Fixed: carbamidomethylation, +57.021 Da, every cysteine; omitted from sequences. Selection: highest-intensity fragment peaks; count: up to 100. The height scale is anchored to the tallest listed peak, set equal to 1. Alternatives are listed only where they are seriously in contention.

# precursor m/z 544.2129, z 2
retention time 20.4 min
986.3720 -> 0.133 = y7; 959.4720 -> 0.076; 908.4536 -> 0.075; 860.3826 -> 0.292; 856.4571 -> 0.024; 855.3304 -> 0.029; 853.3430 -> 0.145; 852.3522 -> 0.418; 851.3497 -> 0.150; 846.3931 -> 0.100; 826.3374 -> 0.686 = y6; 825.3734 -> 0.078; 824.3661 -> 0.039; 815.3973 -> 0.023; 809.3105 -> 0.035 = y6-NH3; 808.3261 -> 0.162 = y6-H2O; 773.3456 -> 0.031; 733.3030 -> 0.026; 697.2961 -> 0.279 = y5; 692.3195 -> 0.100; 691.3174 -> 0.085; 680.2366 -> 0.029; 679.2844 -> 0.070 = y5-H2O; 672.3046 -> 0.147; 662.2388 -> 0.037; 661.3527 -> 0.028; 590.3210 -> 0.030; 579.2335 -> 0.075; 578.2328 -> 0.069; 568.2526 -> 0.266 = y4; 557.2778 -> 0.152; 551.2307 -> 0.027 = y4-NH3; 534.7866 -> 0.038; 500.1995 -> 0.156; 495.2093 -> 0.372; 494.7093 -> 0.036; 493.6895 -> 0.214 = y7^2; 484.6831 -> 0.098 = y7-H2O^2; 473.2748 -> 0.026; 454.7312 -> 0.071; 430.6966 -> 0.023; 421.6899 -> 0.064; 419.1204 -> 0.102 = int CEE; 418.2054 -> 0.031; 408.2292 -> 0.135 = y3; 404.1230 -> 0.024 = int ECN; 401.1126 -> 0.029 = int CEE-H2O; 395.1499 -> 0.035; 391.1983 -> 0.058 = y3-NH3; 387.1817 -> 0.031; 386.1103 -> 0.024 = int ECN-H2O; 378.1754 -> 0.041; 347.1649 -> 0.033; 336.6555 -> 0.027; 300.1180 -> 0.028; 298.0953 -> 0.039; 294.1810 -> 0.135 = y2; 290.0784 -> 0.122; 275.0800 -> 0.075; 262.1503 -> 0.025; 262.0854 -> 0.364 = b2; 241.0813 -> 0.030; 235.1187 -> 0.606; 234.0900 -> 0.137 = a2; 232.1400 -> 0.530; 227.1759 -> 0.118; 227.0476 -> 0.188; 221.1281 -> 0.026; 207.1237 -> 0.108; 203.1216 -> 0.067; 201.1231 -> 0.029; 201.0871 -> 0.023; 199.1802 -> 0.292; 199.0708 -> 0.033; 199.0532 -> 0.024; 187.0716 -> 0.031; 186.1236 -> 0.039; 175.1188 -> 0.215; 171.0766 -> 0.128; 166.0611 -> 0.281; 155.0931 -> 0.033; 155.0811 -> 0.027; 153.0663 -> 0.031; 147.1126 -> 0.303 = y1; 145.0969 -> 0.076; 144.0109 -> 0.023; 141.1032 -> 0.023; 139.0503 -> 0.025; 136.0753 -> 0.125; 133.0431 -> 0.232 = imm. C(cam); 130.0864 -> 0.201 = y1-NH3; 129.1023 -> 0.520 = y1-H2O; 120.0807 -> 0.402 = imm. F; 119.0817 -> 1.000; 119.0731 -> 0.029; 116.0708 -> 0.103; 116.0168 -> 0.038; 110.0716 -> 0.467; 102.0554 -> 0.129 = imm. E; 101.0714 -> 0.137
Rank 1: TCEECNFK [0.99]
Formula: C43H66N12O17S2; Monoisotopic mass: 1086.4110 Da; Share of listed intensity explained: 36%; Backbone bonds with an ion: 7 of 7; Species: Homo sapiens; Observed mass: 1086.411 Da; Stretches of unproven order: none

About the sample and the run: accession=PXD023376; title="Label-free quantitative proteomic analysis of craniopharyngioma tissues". Sample source (organism): Homo sapiens. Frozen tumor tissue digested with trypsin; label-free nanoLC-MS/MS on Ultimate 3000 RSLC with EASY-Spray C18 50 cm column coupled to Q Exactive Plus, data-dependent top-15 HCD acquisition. The sample: material: tumor tissue; clinical group: adamantinomatous craniopharyngioma. The enzyme used for digestion was trypsin. Fragmentation by HCD; spectra measured on Q Exactive Plus.